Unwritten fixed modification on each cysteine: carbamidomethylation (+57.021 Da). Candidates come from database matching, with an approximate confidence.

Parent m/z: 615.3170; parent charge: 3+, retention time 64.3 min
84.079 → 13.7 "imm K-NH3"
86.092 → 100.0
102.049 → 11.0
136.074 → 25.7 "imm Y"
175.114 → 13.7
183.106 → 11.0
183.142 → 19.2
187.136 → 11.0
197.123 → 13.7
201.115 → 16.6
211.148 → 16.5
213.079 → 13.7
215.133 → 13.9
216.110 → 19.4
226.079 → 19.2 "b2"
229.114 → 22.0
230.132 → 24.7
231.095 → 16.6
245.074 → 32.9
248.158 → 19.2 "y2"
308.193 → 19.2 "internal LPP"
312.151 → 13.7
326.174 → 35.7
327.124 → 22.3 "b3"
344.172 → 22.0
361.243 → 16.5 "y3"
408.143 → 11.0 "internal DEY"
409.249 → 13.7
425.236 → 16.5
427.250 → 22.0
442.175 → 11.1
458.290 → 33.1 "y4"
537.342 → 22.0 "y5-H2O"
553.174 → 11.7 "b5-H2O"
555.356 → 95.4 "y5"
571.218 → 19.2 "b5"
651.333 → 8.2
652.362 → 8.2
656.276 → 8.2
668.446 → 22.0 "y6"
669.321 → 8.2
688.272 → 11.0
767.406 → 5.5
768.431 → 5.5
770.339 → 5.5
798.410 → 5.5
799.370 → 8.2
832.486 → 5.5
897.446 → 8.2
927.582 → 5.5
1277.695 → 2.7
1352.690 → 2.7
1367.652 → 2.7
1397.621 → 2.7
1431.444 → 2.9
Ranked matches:
1) (pyro)-QNTDEYIDTILPPLTK (confidence 0.99)
Mods: cyclisation to pyroglutamate on the N-terminus
Molecular formula: C83H130N18O29
Monoisotopic mass: 1842.9251 Da
Error: +2.2 ppm
Explained intensity: 37%
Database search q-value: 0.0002
Order not shown by the fragments: Q1-N2, D4-E5, Y6-I10, T15-K16

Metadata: The protein sample was treated with trypsin for digestion.